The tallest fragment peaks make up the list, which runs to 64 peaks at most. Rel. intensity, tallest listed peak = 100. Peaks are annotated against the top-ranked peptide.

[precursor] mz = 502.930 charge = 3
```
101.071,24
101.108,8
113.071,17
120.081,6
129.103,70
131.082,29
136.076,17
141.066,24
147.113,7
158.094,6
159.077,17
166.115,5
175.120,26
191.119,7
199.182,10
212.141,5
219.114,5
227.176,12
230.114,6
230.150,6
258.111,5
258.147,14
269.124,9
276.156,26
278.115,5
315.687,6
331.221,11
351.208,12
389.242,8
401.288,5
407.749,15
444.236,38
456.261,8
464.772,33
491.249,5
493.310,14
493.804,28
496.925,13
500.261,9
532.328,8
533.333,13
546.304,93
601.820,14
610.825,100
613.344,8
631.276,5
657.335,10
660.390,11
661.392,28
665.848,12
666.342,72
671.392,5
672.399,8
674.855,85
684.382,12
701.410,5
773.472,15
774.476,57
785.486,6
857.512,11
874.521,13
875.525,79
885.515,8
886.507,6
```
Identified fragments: {"y1": 175.120, "y2": 331.221, "y2^2": 166.115, "y5^2": 315.687, "y6": 701.410, "y6^2": 351.208, "y7^2": 407.749, "y8^2": 464.772, "y9^2": 546.304, "y10^2": 610.825, "y11^2": 674.855, "b2": 159.077, "y1-NH3": 158.094, "y4-NH3": 500.261, "y5-NH3": 613.344, "y6-NH3": 684.382, "y8-NH3^2": 456.261, "y10-H2O^2": 601.820, "y11-H2O^2": 665.848, "y11-NH3^2": 666.342, "b2-H2O": 141.066, "b3-H2O": 269.124, "a2": 131.082, "precursor-H2O^3": 496.925, "int TQ": 230.114, "int QE": 258.111, "int YN": 278.115, "imm. Q": 101.071, "imm. Y": 136.076}
Candidate: GTQEYNLALGERR
Probability correct: 0.99
Chemical formula: C63H103N21O22
Monoisotopic mass: 1505.7587 Da
Taxon: Nitratidesulfovibrio vulgaris
Likely co-fragmented peptide: KTLQMIIR, 2+, precursor 501.81. Ions: b2 230.150, y3 401.288, y4 532.328, y5 660.390, y6 773.472, y7 874.521

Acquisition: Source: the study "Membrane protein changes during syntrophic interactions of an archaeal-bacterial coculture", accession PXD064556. Species listed for the study: Nitratidesulfovibrio vulgaris str. Hildenborough and Methanococcus maripaludis S2. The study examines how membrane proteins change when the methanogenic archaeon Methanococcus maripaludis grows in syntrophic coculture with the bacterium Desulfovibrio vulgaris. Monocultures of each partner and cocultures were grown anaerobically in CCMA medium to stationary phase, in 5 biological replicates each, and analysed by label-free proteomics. Sample conditions: material: whole cells; medium: CCMA medium, anaerobic, 37 °C; time: stationary phase. Proteolysis was carried out with trypsin. Spectra from Orbitrap Exploris 480, fragmentation method HCD.